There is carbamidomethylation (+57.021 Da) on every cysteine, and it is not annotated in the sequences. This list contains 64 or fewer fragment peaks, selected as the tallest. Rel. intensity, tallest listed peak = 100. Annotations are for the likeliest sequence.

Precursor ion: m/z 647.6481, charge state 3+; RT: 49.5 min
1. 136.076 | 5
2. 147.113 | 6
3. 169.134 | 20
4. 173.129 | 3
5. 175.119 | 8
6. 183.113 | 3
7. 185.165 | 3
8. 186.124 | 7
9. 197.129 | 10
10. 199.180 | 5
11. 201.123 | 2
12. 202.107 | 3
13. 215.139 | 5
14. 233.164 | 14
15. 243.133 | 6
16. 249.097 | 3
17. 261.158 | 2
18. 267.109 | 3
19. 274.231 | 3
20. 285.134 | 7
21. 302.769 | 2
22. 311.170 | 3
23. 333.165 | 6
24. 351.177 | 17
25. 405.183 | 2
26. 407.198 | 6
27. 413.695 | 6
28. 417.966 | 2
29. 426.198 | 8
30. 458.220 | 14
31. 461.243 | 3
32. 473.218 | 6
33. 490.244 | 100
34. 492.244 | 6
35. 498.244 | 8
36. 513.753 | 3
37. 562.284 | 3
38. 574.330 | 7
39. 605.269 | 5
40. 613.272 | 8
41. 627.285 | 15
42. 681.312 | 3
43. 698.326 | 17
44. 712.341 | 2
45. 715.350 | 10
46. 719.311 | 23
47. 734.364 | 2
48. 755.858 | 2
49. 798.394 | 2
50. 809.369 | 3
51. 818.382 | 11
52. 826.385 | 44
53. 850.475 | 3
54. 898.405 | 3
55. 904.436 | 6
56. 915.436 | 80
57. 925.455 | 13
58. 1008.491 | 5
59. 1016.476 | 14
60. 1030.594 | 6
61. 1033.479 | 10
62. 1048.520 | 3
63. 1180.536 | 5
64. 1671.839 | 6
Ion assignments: 169.134 int PV-CO; 173.129 int VT-CO; 175.119 y1; 183.113 int VT-H2O; 186.124 a2; 197.129 int PV; 201.123 int VT; 285.134 int HF; 311.170 int PVN; 333.165 b3-H2O; 351.177 b3; 405.183 b7-NH3 2+; 413.695 b7 2+; 426.198 int PVND; 458.220 y8 2+; 473.218 y4-NH3; 490.244 y4; 498.244 b4; 513.753 b9 2+; 562.284 b10 2+; 605.269 y5; 627.285 b5; 698.326 b6; 719.311 y6; 798.394 a7; 809.369 b7-NH3; 818.382 y7; 826.385 b7; 898.405 y8-NH3; 915.436 y8; 925.455 b8; 1008.491 b9-H2O; 1016.476 y9
Plausible peptides:
1) NVHFEAQVTPVNDPSMR: 99%
Mods: none
Monoisotopic mass: 1939.9210 Da
Precursor error: +0.7 ppm
Matched intensity: 76%
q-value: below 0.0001
Protein: Titin (sls, Q9I7U4)
Precursor neutral mass: 1939.922 Da
Stretches of unproven order: N1-H3, P14-M16

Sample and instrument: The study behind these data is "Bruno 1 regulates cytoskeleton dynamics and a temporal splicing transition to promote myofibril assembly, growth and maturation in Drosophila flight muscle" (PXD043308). Taxon: Drosophila melanogaster. Sample details: material: flight muscle. The peptides result from digestion with trypsin. For these measurements the instrument was Q Exactive HF and fragmentation was done by HCD.